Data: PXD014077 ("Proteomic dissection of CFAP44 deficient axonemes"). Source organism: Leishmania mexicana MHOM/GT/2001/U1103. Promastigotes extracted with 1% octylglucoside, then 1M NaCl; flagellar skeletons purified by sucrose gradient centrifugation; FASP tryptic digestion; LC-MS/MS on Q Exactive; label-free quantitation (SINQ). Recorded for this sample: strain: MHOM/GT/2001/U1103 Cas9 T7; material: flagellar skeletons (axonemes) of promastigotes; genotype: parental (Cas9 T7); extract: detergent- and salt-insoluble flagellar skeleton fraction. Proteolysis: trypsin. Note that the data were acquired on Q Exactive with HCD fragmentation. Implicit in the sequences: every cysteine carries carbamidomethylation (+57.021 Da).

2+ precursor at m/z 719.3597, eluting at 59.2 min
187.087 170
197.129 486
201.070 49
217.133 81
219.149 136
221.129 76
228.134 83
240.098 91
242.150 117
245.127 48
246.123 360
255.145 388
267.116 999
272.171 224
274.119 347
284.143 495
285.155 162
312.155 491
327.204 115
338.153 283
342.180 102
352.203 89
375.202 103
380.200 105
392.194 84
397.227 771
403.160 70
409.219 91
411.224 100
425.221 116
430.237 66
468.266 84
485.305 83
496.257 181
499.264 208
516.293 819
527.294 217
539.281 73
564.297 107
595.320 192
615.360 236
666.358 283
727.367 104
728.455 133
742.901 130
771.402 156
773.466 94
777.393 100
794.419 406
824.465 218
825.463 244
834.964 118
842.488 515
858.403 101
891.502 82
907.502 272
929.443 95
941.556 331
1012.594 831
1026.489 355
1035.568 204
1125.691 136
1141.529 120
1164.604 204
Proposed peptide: SWEQLQASVFSR
ID confidence: confident
Calculated monoisotopic mass: 1436.7048 Da
Precursor mass error: +0.0 ppm
Share of listed intensity explained: 19%
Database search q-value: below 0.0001
Taxon: Leishmania mexicana
Precursor neutral mass: 1436.705 Da
Residues whose order the peaks leave open: S1-W2, S8-V9, F10-R12
Ions assigned:
245.127	y2-NH3
246.123	a2
274.119	b2
392.194	y3-NH3
403.160	b3
409.219	y3
595.320	y5
666.358	y6
777.393	y7-NH3
794.419	y7
907.502	y8
1035.568	y9
1164.604	y10